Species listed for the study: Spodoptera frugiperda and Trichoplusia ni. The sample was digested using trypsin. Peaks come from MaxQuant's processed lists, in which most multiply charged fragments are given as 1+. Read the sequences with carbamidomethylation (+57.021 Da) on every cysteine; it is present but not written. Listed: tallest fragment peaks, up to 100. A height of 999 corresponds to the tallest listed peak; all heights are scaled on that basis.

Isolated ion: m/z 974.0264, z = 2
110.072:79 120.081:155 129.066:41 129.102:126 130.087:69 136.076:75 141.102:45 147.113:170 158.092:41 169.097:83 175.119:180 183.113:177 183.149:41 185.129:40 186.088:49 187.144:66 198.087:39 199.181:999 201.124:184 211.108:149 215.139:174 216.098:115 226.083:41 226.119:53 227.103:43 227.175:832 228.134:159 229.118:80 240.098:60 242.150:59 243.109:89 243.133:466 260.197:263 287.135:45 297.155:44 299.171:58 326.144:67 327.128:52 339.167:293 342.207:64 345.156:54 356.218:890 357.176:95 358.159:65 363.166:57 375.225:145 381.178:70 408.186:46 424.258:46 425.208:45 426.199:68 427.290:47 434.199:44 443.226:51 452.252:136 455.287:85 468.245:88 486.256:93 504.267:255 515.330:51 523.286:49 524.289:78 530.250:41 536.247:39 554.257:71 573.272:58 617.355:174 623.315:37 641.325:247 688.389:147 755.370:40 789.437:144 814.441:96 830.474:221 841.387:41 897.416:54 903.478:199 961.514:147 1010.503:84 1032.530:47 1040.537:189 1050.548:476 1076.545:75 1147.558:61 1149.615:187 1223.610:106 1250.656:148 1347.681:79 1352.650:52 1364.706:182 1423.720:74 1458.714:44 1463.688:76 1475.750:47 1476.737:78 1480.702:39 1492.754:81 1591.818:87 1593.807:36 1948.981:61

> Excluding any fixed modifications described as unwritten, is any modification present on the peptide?
None to report.

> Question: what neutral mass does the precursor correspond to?
1946.038 Da, which is the difference m/z − 1.00728 multiplied by 2.

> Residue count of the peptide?
Peptide length = 17 residues.

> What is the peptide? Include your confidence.
LIEVQNTVFNTAIEDLK (0.99)

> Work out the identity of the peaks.
F immonium 120.081, y1-H2O 129.102, y1-NH3 130.087, y1 147.113, int. TV-H2O 183.113, int. AI 185.129, int. NT-H2O 198.087, a2 199.181, int. TV 201.124, int. EV-H2O 211.108, int. IE-CO 215.139, int. NT 216.098, b2 227.175, int. VQ 228.134, int. EV 229.118, int. QN 243.109, int. IE 243.133, y2 260.197, int. NTA 287.135, int. EVQ-H2O 339.167, int. FNT-H2O 345.156, b3 356.218, int. EVQ 357.176, int. IED 358.159, int. FNT 363.166, y3 375.225, a4 427.290, int. VQNT 443.226, b4 455.287, y4-H2O 486.256, y4 504.267, y5 617.355, y6 688.389, y7 789.437, y8 903.478, y9-H2O 1032.530, y9 1050.548, y10 1149.615, y11 1250.656, y12-NH3 1347.681, y12 1364.706, y13-NH3 1475.750, y13 1492.754